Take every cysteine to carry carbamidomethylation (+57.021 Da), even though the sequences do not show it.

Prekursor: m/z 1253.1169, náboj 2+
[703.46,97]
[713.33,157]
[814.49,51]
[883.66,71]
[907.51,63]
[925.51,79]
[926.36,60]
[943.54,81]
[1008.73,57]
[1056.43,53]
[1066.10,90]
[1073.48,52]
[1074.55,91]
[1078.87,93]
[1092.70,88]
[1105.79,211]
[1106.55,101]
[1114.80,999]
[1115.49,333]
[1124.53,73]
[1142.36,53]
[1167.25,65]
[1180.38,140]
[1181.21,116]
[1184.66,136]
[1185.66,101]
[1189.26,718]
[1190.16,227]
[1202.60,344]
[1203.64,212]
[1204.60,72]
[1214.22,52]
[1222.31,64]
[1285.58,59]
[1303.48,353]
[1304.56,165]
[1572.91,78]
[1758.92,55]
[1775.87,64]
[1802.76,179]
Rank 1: WIYHLTEGSTDLRTEGRPDMK
Chance of being right: 0.90
Modifications: none | Chemical formula: C109H169N31O35S | Monoisotopic mass: 2504.2118 Da | Mass error: +3.0 ppm | Matched intensity: 55% | Bond coverage: 9 of 20 | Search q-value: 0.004
Ions assigned:
1114.80,b19++
1303.48,b11
1202.60,y10
1203.64,y10 iso1
1802.76,b15
1304.56,b11 iso1
713.33,b5
1180.38,b20++
1184.66,y10-H2O
1185.66,y10-H2O iso1
703.46,y6
943.54,b7
925.51,b7-H2O
1572.91,b13
1775.87,y16-NH3
926.36,b7-H2O iso1
1285.58,b11-H2O
1008.73,b17++
814.49,b6

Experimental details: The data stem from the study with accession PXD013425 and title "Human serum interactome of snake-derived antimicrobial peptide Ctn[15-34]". Taxon: Homo sapiens. Cleaved with trypsin. Acquisition details: instrument LTQ Orbitrap Velos, fragmentation CID. MS2 resolution: low (0.5 m/z tolerance).